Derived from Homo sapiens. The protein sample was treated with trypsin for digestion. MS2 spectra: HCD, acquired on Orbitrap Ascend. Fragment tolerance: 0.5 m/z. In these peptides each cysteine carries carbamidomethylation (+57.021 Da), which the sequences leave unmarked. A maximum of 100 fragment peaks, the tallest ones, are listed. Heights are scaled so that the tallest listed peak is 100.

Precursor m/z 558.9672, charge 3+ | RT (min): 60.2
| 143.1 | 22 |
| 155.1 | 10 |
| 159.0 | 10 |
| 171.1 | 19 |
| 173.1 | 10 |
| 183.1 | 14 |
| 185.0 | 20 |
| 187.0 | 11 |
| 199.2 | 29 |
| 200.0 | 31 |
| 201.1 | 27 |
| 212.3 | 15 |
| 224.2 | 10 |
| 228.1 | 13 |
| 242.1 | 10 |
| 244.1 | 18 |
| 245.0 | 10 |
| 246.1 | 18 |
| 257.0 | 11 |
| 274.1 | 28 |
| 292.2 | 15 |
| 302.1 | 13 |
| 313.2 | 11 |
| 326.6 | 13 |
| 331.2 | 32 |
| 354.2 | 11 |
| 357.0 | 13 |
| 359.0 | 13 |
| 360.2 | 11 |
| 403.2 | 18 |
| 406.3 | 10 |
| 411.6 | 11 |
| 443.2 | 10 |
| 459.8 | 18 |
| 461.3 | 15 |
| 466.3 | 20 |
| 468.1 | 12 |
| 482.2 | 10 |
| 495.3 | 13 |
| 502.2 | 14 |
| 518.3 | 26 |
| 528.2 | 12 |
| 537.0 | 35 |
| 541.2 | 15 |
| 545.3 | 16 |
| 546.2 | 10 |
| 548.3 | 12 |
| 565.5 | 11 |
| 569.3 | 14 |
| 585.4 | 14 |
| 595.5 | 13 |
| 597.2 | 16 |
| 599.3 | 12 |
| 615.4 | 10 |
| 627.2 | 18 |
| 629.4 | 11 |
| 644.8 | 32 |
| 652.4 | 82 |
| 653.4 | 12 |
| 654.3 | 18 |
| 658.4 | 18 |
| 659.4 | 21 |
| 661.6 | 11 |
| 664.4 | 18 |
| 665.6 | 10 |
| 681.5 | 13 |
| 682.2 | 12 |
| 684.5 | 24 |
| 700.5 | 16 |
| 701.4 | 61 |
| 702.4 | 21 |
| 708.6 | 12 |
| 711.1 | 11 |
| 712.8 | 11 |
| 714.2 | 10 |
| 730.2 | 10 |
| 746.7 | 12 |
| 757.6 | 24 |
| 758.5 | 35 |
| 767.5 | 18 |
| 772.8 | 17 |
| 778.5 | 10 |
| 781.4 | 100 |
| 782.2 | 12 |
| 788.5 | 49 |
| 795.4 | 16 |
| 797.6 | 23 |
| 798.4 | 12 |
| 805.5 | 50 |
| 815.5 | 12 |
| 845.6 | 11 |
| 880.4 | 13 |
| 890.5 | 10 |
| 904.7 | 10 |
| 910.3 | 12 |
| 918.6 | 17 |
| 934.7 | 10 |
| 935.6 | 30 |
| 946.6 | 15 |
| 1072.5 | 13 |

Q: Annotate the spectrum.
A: y1 (185.0); y5 (652.4); y6 (788.5); y7 (935.6); y8^2 (537.0); y10^2 (644.8); y11^2 (701.4); y12^2 (781.4); b2 (274.1); a2 (246.1); imm. W (159.0); y5 M+1 (653.4)

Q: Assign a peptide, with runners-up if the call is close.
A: ICLTDHFK(+8)PLWAR(+10)
Estimated confidence: very strong, 99%